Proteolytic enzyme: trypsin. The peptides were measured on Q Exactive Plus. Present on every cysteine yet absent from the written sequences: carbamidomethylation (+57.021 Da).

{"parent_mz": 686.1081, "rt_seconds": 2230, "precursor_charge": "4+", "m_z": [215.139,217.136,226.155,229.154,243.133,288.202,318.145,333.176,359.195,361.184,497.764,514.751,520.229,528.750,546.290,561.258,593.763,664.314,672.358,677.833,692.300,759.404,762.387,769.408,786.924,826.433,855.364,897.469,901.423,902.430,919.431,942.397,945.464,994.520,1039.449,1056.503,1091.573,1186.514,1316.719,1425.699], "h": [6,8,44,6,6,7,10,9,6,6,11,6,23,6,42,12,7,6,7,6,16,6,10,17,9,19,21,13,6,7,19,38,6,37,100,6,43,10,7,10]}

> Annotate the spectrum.
333.176 y3+ | 672.358 y6+ | 769.408 y7+ | 826.433 y8+ | 897.469 y9+ | 994.520 y10+ | 497.764 y10++ | 1091.573 y11+ | 546.290 y11++ | 1316.719 y13+ | 786.924 y17++ | 664.314 b5+ | 919.431 b8+ | 1056.503 b9+ | 528.750 b9++ | 677.833 b13++ | 1425.699 b14+ | 901.423 b8-H2O+ | 215.139 internal LE-CO | 226.155 internal PK | 243.133 internal LE

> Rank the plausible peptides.
KVECFPASHLGAGAPKPPAGPPLEGEK
How sure: confident
Alternatives: none